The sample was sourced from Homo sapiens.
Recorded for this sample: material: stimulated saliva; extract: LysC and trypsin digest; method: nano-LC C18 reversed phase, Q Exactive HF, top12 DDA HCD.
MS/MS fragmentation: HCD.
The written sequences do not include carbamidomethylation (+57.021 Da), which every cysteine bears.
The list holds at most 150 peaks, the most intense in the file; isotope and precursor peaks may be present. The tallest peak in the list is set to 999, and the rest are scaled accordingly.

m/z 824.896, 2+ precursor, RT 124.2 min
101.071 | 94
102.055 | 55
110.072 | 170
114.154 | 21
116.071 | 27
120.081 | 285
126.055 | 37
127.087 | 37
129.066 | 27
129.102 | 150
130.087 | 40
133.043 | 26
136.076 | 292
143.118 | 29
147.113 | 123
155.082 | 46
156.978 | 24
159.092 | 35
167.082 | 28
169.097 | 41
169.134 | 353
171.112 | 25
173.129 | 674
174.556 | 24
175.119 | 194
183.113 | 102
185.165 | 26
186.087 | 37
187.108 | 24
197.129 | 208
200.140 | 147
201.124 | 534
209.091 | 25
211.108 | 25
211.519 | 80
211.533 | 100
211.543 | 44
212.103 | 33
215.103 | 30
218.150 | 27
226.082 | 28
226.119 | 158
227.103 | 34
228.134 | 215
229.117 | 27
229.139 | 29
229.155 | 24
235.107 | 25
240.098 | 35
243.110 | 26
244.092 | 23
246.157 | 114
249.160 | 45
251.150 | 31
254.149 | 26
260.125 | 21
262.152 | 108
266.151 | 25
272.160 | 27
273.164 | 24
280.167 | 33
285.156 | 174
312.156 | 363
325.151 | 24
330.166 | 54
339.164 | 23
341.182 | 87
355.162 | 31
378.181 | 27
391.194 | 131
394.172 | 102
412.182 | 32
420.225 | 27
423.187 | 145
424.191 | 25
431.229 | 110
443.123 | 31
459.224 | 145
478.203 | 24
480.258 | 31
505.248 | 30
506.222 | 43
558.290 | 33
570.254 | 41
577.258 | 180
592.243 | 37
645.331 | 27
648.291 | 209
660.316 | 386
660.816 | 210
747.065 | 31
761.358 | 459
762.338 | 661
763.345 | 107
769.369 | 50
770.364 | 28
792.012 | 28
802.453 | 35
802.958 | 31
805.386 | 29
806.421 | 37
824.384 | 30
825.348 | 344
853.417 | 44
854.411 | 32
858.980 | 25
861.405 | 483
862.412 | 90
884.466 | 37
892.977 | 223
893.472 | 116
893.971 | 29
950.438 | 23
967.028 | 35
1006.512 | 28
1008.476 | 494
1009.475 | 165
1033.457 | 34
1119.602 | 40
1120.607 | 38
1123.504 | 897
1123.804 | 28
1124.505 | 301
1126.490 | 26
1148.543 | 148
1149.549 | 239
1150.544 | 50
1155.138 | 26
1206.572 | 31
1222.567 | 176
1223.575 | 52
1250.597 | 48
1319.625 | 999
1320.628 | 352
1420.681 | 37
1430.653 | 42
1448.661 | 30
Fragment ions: 1319.625 y12; 1123.504 y10; 173.129 a2; 762.338 y7; 201.124 b2; 1008.476 y9; 861.405 y8; 660.316 y12^2+; 312.156 b3-18; 169.134 internal-PV-28; 1320.628 y12 isotope; 1124.505 y10 isotope; 120.081 imm F; 660.816 y12^2+ isotope; 648.291 y6; 197.129 internal-PV; 175.119 y1; 577.258 y5; 1222.567 y11; 285.156 internal-VNA; 1009.475 y9 isotope; 459.224 internal-PVDF; 391.194 y3; 262.152 y2; 763.345 y7 isotope; 183.113 b2-18; 862.412 y8 isotope; 102.055 imm E; 330.166 b3; 1223.575 y11 isotope; 506.222 y4; 1430.653 y13-18; 186.087 internal-NA; 227.103 internal-EP; 558.290 internal-PVDFV; 1448.661 y13; 215.103 internal-VD; 209.091 internal-EP-18; 187.108 internal-VD-28
Sequence: SLEPVDFVNAADESR (very high, 99%)
Elemental formula: C70H109N19O27 | Calculated mass: 1647.7740 Da | Intensity explained: 61% | Protein match: Serpin B13 (SERPINB13, Q9UIV8) | Position in protein: 131-145 | Organism: Homo sapiens | Neutral mass: 1647.777 Da | Order taken from the database: S1-L2